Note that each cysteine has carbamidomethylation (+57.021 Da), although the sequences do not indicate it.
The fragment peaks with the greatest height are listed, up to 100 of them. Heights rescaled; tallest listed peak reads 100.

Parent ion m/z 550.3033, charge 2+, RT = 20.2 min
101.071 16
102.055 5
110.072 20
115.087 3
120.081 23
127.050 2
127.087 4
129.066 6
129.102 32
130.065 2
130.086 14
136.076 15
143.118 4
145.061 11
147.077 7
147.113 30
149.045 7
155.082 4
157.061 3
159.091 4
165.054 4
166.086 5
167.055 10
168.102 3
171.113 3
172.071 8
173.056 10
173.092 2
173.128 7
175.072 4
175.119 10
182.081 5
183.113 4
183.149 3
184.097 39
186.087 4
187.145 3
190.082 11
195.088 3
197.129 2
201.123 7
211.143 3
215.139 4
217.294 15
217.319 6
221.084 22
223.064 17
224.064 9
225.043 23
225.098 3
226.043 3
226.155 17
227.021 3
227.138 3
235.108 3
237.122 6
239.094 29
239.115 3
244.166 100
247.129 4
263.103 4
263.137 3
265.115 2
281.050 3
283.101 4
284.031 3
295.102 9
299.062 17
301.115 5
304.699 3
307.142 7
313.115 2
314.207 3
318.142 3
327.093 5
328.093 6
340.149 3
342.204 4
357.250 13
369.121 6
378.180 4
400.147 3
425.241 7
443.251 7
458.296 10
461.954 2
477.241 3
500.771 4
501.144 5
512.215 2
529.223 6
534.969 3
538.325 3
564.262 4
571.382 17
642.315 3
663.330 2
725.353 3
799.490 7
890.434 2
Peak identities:
mz,ion
147.113,y1
244.166,y2
357.250,y3
458.296,y4
571.382,y5
799.490,y6
173.056,b2
301.115,b3
529.223,b4
265.115,b4²⁺
642.315,b5
129.102,y1-H2O
130.086,y1-NH3
226.155,y2-H2O
227.138,y2-NH3
283.101,b3-H2O
725.353,b6-H2O
145.061,a2
425.241,int(K[+100.0160]LT-H2O)
443.251,int(K[+100.0160]LT)
101.071,imm. Q
Peptide call: DGQK[+100.0160]LTLPK (0.99)
PTMs: succinylation on K4
Mass error: -0.0 ppm
Matched intensity: 38%
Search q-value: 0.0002
Source protein: Mitochondrial glutamate carrier 1 (Slc25a22, Q9D6M3)
Protein positions: 97-105
Protein's organism: Mus musculus
Residues the ladder does not order: D1-G2

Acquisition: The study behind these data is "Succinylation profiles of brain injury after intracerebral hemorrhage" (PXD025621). The sample derives from Mus musculus. Recorded for this sample: strain: C57BL/6; material: brain tissue; treatment: sham (saline injection); time: 3 days after surgery; extract: succinyllysine-enriched peptides. The protease here was trypsin. MS/MS on Q Exactive HF, fragmentation by HCD.